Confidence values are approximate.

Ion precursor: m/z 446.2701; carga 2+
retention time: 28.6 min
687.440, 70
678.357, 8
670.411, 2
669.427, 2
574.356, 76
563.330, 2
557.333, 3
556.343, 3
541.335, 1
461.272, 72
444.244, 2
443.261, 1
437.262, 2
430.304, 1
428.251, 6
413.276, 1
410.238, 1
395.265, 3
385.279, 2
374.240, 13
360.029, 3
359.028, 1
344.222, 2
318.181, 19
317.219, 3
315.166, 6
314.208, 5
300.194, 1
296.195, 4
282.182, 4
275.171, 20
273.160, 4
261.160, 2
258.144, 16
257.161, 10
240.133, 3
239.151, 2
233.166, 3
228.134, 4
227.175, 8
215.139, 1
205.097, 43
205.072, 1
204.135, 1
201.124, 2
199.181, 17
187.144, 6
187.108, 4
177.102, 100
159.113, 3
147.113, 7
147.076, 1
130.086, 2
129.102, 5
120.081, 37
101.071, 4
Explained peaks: 101.07: Imm-Q, 120.08: Imm-F, 129.10: y1-H2O+, 130.09: y1-NH3+, 147.11: y1+, 159.11: internal SV-CO, 177.10: a2+, 187.11: internal SV, 199.18: internal LI-CO, 201.12: internal IS, 205.10: b2+, 227.18: internal LI, 228.13: internal VQ, 233.17: internal FL-CO, 257.16: y2-H2O+, 258.14: y2-NH3+, 261.16: internal FL, 275.17: y2+, 282.18: internal ISV-H2O, 296.20: internal LIS-H2O, 300.19: internal ISV, 314.21: internal LIS, 315.17: internal SVQ, 318.18: b3+, 344.22: y6++, 374.24: y3+, 413.28: internal LISV, 428.25: internal ISVQ, 437.26: p-H2O++, 443.26: y4-H2O+, 444.24: y4-NH3+, 461.27: y4+, 556.34: y5-H2O+, 557.33: y5-NH3+, 574.36: y5+, 669.43: y6-H2O+, 670.41: y6-NH3+, 687.44: y6+
Putative peptide: GFLISVQK
Chance of being right: 99%
Formula: C42H70N10O11
Share of listed intensity explained: 93%
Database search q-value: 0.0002
Precursor neutral mass: 890.526 Da
Order taken from the database: G1-F2

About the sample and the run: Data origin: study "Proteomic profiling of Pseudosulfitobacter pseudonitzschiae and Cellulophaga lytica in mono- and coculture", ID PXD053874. The study covers Cellulophaga lytica and Pseudosulfitobacter pseudonitzschiae. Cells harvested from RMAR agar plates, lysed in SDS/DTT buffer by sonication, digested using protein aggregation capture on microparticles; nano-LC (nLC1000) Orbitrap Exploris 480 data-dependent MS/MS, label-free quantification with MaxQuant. Recorded for this sample: material: cells from agar colonies; medium: RMAR agar (1.2% agar). Digestion protease: trypsin. For these measurements the instrument was Orbitrap Exploris 480 and fragmentation was done by HCD.